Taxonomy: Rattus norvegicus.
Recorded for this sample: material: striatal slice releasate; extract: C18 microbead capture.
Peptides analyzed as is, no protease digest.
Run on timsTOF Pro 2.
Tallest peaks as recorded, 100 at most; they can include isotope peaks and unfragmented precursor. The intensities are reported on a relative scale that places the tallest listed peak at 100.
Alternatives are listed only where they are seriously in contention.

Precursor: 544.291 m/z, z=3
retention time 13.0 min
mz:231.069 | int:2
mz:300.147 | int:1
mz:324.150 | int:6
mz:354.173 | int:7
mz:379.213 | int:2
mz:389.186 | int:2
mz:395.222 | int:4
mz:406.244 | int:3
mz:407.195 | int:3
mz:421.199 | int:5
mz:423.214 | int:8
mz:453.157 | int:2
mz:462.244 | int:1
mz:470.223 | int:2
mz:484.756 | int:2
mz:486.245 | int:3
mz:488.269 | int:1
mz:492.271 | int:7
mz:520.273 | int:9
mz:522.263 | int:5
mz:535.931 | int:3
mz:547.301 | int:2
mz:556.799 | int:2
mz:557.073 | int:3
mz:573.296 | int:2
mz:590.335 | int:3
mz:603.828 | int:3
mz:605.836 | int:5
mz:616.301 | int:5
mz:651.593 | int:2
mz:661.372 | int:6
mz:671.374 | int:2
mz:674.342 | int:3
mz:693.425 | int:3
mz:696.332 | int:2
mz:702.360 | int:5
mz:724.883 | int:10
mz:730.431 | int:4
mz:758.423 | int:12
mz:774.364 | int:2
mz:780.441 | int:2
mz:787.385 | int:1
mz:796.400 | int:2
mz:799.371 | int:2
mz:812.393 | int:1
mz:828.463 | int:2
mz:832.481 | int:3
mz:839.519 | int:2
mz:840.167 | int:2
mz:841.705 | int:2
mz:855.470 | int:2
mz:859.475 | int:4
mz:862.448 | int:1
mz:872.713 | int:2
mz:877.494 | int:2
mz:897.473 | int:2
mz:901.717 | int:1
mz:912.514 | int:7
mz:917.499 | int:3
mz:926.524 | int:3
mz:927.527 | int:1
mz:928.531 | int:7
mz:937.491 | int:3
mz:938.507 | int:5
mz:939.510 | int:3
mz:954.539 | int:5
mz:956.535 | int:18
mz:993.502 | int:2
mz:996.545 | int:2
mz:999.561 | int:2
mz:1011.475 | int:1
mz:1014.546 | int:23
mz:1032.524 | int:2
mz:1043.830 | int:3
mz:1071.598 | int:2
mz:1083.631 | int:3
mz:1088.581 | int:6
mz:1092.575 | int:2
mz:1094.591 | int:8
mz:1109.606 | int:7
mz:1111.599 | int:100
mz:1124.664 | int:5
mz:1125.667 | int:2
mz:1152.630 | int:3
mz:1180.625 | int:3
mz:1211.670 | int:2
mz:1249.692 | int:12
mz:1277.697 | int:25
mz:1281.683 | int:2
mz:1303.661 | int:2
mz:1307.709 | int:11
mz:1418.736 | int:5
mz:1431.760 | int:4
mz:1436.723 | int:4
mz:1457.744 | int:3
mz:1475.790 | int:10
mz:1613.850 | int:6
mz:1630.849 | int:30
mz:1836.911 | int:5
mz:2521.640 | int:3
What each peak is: y3 at 354.173, y5 at 522.263, y9 at 917.499, y10 at 1014.546, y11 at 1111.599, y12^2+ at 605.836, y13 at 1307.709, y14 at 1436.723, b3 at 324.150, b4 at 421.199, b5 at 520.273, b11 at 1109.606, b12^2+ at 603.828, b13 at 1277.697, b15 at 1475.790, y4-H2O at 407.195, y10-H2O at 996.545, y11-NH3 at 1094.591, y11-H2O^2+ at 547.301, y14-H2O at 1418.736, y15-H2O^2+ at 758.423, b11-NH3 at 1092.575, b15-H2O at 1457.744, a5 at 492.271, a13 at 1249.692, precursor at 1630.849, int PEPV at 423.214, int PPPRAA at 590.335
Peptide call: PPEPVPPPRAAPAPTH 0.99
Elemental formula: C75H115N21O20; Explained intensity: 59%; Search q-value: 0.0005; Observed mass: 1629.851 Da; Order not fixed by the main ion series: P8-A11, P14-T15